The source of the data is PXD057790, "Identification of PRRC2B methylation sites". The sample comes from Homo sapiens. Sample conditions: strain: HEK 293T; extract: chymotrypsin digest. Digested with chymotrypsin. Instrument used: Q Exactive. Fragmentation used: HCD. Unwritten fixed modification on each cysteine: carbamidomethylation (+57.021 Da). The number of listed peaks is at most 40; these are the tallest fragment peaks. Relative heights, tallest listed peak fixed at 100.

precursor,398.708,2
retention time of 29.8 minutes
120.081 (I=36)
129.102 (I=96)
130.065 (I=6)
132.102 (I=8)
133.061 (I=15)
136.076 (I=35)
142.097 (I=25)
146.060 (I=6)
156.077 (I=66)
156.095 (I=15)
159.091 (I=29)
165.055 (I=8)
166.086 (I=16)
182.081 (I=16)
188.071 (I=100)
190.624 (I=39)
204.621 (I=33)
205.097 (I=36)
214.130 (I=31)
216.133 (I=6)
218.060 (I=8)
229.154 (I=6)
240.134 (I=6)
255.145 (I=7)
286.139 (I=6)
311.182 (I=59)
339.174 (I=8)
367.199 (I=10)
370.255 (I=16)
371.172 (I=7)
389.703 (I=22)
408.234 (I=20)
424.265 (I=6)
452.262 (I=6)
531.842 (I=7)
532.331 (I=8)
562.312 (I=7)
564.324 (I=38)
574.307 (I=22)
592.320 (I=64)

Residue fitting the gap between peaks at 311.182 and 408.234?
Gap 97.052: proline (P), residue mass 97.053.

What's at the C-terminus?
Tryptophan (W)

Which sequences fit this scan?
RGPPPSW
Chance of being right: 95%
Other possibilities: none close

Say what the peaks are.
y1+ at 205.10; b2+ at 214.13; b3+ at 311.18; b4+ at 408.23; b4++ at 204.62; b6+ at 592.32; y3-H2O+ at 371.17; b6-H2O+ at 574.31; a6+ at 564.32; parent-H2O++ at 389.70; Imm-W at 159.09

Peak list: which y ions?
y1.